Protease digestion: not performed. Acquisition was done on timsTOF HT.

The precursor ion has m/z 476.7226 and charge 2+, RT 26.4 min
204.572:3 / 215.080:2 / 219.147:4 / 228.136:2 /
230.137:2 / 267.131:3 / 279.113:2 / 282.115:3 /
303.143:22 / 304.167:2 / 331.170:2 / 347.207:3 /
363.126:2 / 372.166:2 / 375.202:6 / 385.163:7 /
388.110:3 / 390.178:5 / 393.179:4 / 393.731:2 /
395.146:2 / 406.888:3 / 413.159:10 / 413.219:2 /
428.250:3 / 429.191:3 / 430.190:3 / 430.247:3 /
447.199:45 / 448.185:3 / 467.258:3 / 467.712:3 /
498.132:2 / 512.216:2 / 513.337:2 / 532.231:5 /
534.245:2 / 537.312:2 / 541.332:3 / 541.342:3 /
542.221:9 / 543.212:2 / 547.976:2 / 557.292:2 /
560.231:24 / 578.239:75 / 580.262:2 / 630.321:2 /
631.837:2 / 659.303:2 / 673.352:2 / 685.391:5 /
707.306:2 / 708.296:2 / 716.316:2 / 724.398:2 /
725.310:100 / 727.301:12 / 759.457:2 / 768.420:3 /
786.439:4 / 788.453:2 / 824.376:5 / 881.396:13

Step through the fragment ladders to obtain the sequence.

The uncharged mass of the precursor at m/z 476.7226 (2+) is 951.431 Da.

y ladder (C-terminus first), start = water + proton (19.018):
y2 303.143: +284.125 = possibly F + H (order not shown)
y3 390.178: +87.035 = S
y4 447.199: +57.021 = G
y5 578.239: +131.040 = M
y6 725.310: +147.071 = F
y7 824.376: +99.066 = V
y8 881.396: +57.020 = G
Spacing between the final y ion and MH+: 71.04 = A

The b-ion series, read from the N-terminus, with a start of 1.007 (one proton):
b? 228.136: +227.129 = possibly A + R, or L/I + N, or Q + V (order not shown)
b? 375.202: +147.066 = F

Combined: AGVFMGS<284.125>. These steps give only the mass of each gap.

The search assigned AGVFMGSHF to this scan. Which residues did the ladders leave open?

Gap 284.125 -> HF (284.127)
Total: 951.427 Da calculated, 951.431 Da from the precursor.

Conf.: confident
Explained peaks: y6 at 725.310; y5 at 578.239; y4 at 447.199; y5-18 at 560.231; y2 at 303.143; y8 at 881.396; int MGSH at 413.159; b4 at 375.202; y3 at 390.178; y7 at 824.376; y4-18 at 429.191; p-18(2+) at 467.712; a4 at 347.207; b3 at 228.136; y3-18 at 372.166; int GVF at 304.167